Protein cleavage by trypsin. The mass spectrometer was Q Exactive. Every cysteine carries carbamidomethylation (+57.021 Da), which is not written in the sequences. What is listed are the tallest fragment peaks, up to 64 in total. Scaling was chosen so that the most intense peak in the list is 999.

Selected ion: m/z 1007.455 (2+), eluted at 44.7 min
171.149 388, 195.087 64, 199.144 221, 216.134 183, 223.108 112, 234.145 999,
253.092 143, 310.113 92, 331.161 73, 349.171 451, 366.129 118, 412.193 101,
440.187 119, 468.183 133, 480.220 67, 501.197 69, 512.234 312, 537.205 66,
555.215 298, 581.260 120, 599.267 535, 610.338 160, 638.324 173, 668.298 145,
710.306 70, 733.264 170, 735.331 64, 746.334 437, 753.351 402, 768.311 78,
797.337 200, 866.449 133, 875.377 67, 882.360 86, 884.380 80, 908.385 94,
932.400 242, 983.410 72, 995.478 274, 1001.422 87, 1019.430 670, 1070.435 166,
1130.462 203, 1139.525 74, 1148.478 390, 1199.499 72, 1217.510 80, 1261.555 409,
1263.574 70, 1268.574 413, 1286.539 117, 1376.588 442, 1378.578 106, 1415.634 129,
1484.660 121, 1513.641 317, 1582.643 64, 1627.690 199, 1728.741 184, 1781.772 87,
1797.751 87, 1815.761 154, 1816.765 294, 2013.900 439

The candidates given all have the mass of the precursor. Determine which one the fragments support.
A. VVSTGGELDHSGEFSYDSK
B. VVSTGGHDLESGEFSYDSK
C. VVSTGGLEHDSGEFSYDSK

VVSTGGHDLESGEFSYDSK, choice B.

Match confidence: 99%
Peak annotations:
234.145 → y2+
1019.430 → y9+
599.267 → y5+
349.171 → y3+
1376.588 → y12+
2013.900 → precursor+
746.334 → y6+
1268.574 → b13+
1261.555 → y11+
753.351 → b8+
1148.478 → y10+
171.149 → a2+
1513.641 → y13+
512.234 → y4+
1816.765 → y17+ iso1
995.478 → b10+
932.400 → y8+
199.144 → b2+
1130.462 → y10-H2O+
1627.690 → y15+
1728.741 → y16+
216.134 → y2-H2O+
638.324 → b7+
1815.761 → y17+
253.092 → internal-HD
1415.634 → b14+
1484.660 → b15-H2O+
581.260 → y5-H2O+
366.129 → internal-SYD
908.385 → y17++
310.113 → internal-GHD
1001.422 → y9-H2O+
1797.751 → y17-H2O+
1139.525 → b12+
331.161 → y3-H2O+
875.377 → y7+
195.087 → internal-GH